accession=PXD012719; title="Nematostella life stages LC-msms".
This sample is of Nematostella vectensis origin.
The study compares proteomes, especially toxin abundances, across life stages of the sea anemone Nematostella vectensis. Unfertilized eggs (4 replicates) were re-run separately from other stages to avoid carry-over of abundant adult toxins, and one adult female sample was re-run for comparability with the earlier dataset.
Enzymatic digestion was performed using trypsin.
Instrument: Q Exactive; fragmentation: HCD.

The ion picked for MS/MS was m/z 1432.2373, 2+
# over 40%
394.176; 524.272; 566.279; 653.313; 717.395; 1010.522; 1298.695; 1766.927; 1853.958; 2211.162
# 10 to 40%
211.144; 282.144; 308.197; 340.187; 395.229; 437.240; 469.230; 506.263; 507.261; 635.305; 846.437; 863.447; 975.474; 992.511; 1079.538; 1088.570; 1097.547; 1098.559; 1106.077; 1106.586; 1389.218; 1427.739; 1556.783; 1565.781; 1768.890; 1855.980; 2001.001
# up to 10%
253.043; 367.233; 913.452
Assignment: SPPIEEPLFSPLEEPLLEEPLLC(+57.02)SK
Reliability: very strong
Lower-ranked matches: none
Mods: carbamidomethylation on C23
Molecular formula: C131H207N27O42S
Monoisotopic mass: 2862.4613 Da
Mass error: -0.4 ppm
Matched intensity: 90%
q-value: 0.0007
Protein's organism: Nematostella vectensis
Cleavage: one end was not made by the enzyme
Order taken from the database: S1-P3, P7-L8, P11-L12, P15-L16, P20-L21, C23-K25
Ions assigned: 394.176 is y3 +C(+57.02)SK, 507.261 is y4 +L, 717.395 is y6 +PL, 846.437 is y7 +E, 975.474 is y8 +E, 1088.570 is y9 +L, 1298.695 is y11 +PL, 1427.739 is y12 +E, 1556.783 is y13 +E, 1766.927 is y15 +PL, 1853.958 is y16 +S, 2001.001 is y17 +F, 2211.162 is y19 +PL, 1106.077 is y19++, 282.144 is b3 +SPP, 395.229 is b4 +I, 524.272 is b5 +E, 653.313 is b6 +E, 863.447 is b8 +PL, 1010.522 is b9 +F, 1097.547 is b10 +S, 1565.781 is b14, 506.263 is b5-H2O, 635.305 is b6-H2O, 992.511 is b9-H2O, 1079.538 is b10-H2O, 367.233 is a4, 211.144 is int. PI, 308.197 is int. PPI, 340.187 is int. PIE, 437.240 is int. PPIE, 469.230 is int. PIEE, 566.279 is int. PPIEE, 1098.559 is b10 iso1